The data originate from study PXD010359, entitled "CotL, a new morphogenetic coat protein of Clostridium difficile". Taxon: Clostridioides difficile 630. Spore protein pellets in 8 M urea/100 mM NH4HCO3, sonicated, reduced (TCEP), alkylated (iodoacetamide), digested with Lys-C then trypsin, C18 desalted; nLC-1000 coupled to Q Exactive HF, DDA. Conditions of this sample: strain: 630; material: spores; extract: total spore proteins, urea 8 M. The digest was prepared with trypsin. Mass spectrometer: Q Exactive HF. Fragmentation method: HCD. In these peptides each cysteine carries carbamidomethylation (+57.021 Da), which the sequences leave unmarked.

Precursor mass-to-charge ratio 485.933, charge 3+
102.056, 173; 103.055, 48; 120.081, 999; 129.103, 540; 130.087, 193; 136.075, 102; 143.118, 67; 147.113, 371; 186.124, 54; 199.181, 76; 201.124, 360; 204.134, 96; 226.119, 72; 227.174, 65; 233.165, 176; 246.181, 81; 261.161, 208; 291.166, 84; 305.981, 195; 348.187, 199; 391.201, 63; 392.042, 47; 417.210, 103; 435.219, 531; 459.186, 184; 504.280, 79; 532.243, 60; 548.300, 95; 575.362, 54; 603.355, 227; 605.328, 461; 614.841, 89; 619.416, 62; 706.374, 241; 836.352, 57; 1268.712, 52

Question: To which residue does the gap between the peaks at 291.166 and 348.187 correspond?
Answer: A residue mass of 57.021, that of glycine (G), matches the observed gap of 57.021.

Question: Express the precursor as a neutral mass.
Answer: 1454.777 Da; that is (m/z − 1.00728) times 3.

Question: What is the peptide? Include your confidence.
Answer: DKFIVFTGLSGSGK
P(correct): 99%

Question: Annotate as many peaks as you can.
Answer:
y(1): 147.113
y(2): 204.134
y(3): 291.166
y(4): 348.187
y(5): 435.219
y(6): 548.300
y(7): 605.328
y(8): 706.374
b(3): 391.201
b(4): 504.280
b(5): 603.355
y(1)-H2O: 129.103
y(1)-NH3: 130.087
y(2)-H2O: 186.124
y(5)-H2O: 417.210
b(2)-H2O: 226.119
internal LS: 201.124
internal FI-CO: 233.165
internal FI: 261.161
imm F: 120.081

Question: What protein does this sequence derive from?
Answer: UvrABC system protein A (uvrA, Q180Q9), residues 25 to 38.

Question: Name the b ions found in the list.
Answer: b3, b4 and b5.

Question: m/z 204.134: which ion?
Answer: m/z 204.134 is y(2): the last 2 residues (GK), charge 1+.

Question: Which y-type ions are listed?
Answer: y1, y2, y3, y4, y5, y6, y7 and y8.